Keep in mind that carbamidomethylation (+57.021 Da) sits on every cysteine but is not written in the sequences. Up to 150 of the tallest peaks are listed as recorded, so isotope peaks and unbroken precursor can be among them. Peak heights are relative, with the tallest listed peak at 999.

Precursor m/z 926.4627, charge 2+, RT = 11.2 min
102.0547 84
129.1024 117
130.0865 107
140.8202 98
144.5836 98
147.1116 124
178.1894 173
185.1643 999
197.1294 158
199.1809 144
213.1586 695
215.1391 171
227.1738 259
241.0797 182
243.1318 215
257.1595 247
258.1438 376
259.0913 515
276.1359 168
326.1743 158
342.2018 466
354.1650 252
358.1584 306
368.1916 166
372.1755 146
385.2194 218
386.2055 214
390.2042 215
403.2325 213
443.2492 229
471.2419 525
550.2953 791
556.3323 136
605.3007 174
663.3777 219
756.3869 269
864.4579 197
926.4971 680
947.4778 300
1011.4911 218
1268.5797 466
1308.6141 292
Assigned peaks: {"147.1116": "y1 +K", "403.2325": "y3 +QQ", "550.2953": "y4 +F", "663.3777": "y5 +L", "864.4579": "y7 +NS", "1011.4911": "y8 +M(ox)", "1268.5797": "y10 +EQ", "213.1586": "b2 +LV", "342.2018": "b3 +E", "471.2419": "b4 +E", "129.1024": "y1-H2O", "130.0865": "y1-NH3", "257.1595": "y2-H2O", "258.1438": "y2-NH3", "385.2194": "y3-H2O", "386.2055": "y3-NH3", "185.1643": "a2", "443.2492": "a4", "215.1391": "internal EI-CO", "241.0797": "internal EE-H2O", "243.1318": "internal EI", "259.0913": "internal EE", "354.1650": "internal EEI-H2O", "358.1584": "internal VEE", "372.1755": "internal EEI", "102.0547": "E immonium"}
Peptide: LVEEIEQM(ox)NSLFQQK
P(correct): 99%
PTMs: oxidation on M8
Formula: C80H130N20O28S
Theoretical neutral mass: 1850.9084 Da
Error: +1.3 ppm
Backbone bonds with an ion: 10 of 14

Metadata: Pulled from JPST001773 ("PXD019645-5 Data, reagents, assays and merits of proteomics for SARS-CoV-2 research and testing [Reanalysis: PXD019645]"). The proteins underwent trypsin digestion. Instrument used: Orbitrap Fusion Lumos.